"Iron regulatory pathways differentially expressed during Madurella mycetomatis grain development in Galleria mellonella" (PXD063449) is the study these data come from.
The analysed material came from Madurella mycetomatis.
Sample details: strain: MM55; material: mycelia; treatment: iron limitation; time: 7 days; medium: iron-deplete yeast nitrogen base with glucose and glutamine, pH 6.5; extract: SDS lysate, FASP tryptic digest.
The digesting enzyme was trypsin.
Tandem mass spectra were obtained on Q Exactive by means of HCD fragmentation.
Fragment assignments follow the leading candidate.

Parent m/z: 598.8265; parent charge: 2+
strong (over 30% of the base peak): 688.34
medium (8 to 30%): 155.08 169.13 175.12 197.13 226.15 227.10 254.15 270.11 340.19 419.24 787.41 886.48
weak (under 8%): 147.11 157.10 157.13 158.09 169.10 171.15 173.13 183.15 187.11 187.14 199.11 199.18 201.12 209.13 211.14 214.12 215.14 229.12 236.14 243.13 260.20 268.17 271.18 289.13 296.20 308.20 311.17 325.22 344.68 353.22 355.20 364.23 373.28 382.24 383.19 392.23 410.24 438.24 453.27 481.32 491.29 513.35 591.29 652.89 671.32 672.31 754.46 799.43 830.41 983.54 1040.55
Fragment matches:
internal GP	155.08
b_2	157.10
y_1-NH3	158.09
internal PV-CO	169.13
y_1	175.12
internal PV	197.13
internal DI-CO	201.12
b_3	214.12
internal DI	229.12
internal VGP	254.15
internal PGD	270.11
y_2-NH3	289.13
internal PVV	296.20
b_4	311.17
y_6^2	344.68
internal VGPV	353.22
a_5	382.24
internal PGDI	383.19
b_5-H2O	392.23
b_5	410.24
y_3	419.24
b_6-H2O	491.29
y_5	591.29
y_6-NH3	671.32
y_6	688.34
y_7	787.41
y_8	886.48
y_9	983.54
y_10	1040.55
Top hit: GVGPVVPGDIMR
Posterior probability: 0.99
Other possibilities: -
Calculated monoisotopic mass: 1195.6383 Da
Error: +0.1 ppm
Intensity explained: 69%
Bonds covered: 8 of 11
Protein: Mitochondrial hydrolase FMP41 (MMYC01_200924, A0A175WGN2)
Residues: 198-209
Taxon: Madurella mycetomatis